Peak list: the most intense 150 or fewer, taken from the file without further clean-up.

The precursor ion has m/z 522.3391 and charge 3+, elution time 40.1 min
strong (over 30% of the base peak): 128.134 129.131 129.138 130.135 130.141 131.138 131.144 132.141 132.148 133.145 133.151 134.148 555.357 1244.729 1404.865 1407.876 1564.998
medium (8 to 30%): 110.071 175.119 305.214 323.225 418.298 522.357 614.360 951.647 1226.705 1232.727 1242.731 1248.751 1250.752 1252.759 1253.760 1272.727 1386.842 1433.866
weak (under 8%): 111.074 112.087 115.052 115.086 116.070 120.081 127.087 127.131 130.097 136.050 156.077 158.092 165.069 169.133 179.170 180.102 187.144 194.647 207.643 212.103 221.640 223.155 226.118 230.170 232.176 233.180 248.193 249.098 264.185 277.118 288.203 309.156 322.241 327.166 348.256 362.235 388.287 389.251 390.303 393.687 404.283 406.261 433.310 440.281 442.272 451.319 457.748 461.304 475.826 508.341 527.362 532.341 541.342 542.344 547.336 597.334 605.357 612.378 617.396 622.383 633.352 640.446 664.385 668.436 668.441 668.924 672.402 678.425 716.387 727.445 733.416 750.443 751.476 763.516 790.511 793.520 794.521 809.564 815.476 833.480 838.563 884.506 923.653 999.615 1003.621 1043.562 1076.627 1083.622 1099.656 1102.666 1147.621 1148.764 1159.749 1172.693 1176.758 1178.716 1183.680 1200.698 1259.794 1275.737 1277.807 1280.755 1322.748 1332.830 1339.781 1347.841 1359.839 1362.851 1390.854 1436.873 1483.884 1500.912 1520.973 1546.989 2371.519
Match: [TMTpro]-TK[TMTpro]LPQTLR, very likely
Chemical formula: C58[13C]14H127N15[15N]4O18
Monoisotopic mass: 1563.9958 Da
Precursor error: -0.2 ppm
Explained intensity: 59%
Bonds covered: 6 of 7
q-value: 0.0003
Observed mass: 1563.995 Da
Order taken from the database: P4-Q5
Interpreted peaks: 112.087 -> imm(R-NH3), 127.131 -> reporter, 128.134 -> reporter, 129.131 -> reporter, 129.138 -> reporter, 130.135 -> reporter, 130.141 -> reporter, 131.138 -> reporter, 131.144 -> reporter, 132.141 -> reporter, 132.148 -> reporter, 133.145 -> reporter, 133.151 -> reporter, 134.148 -> reporter, 158.092 -> y1-NH3, 175.119 -> y1, 288.203 -> y2, 305.214 -> whole tag, 389.251 -> y3, 406.261 -> b1, 597.334 -> y5-NH3, 614.360 -> y5, 727.445 -> y6, 838.563 -> b2, 923.653 -> a3, 951.647 -> b3, 1148.764 -> a5, 1159.749 -> y7, 1176.758 -> b5, 1259.794 -> b6-H2O, 1277.807 -> b6, 1564.998 -> p

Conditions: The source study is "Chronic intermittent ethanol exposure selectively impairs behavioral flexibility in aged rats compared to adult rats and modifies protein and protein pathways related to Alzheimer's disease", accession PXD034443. Sample: Rattus norvegicus. Sample conditions: material: hippocampus; time: aged (70 weeks old at start); tmt mix: ethanol gavage and water gavage rats; fraction: 18. Digestion: trypsin. MS instrument: Q Exactive HF.